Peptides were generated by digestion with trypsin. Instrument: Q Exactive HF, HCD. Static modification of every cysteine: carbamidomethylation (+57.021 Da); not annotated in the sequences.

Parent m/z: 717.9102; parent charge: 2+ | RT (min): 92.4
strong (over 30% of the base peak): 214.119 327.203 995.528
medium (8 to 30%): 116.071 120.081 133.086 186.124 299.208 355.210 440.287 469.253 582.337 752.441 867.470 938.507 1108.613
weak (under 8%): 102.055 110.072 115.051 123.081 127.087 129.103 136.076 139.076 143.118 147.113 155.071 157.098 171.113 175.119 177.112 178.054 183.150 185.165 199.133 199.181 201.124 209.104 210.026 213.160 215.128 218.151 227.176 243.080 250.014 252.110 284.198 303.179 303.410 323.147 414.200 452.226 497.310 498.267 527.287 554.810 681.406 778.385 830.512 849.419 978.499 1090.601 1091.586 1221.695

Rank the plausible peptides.
[Carbamyl]-AVLLGADAVINHAK
Certainty: probable

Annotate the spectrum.
H immonium (110.072) | b1+ (115.051) | y1-H2O+ (129.103) | int. LG-CO (143.118) | y1+ (147.113) | int. LG (171.113) | int. VL-CO (185.165) | a2+ (186.124) | int. LL-CO (199.181) | y2-NH3+ (201.124) | int. HA (209.104) | int. VL (213.160) | b2+ (214.119) | y2+ (218.151) | int. LL (227.176) | int. NH (252.110) | int. LLG (284.198) | a3+ (299.208) | int. NHA (323.147) | b3+ (327.203) | y3+ (355.210) | b4+ (440.287) | y4-NH3+ (452.226) | y4+ (469.253) | b5+ (497.310) | y10++ (498.267) | y11++ (554.810) | y5+ (582.337) | y6+ (681.406) | y7+ (752.441) | y8+ (867.470) | y9+ (938.507) | y10-NH3+ (978.499) | y10+ (995.528) | y11-H2O+ (1090.601) | y11-NH3+ (1091.586) | y11+ (1108.613) | y12+ (1221.695)